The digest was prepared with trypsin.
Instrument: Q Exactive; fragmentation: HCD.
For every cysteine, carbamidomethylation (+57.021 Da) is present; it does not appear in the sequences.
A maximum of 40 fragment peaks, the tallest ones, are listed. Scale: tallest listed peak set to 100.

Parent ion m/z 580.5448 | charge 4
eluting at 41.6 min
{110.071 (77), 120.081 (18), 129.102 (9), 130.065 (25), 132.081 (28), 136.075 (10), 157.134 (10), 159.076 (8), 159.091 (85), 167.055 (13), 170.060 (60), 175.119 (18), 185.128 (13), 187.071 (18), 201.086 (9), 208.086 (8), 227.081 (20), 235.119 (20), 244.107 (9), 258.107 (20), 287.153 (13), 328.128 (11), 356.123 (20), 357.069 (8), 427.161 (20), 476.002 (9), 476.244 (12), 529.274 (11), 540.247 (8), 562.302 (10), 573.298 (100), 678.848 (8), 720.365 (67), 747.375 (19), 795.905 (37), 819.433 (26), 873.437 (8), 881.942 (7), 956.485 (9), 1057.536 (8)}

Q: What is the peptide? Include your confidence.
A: WGEALATPHEGITHVFPTAER, secure

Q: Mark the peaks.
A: 175.119 (y1), 476.244 (y4), 573.298 (y5), 287.153 (y5++), 720.365 (y6), 819.433 (y7), 956.485 (y8), 1057.536 (y9), 529.274 (y9++), 678.848 (y12++), 747.375 (y13++), 795.905 (y14++), 881.942 (y16++), 244.107 (b2), 873.437 (y16-NH3++), 157.134 (AL-CO internal), 159.076 (GE-CO internal), 185.128 (AL internal), 187.071 (GE internal), 201.086 (EA internal), 235.119 (PH internal), 258.107 (GEA internal), 110.071 (imm. H), 120.081 (imm. F), 159.091 (imm. W)

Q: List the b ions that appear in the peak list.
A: b2.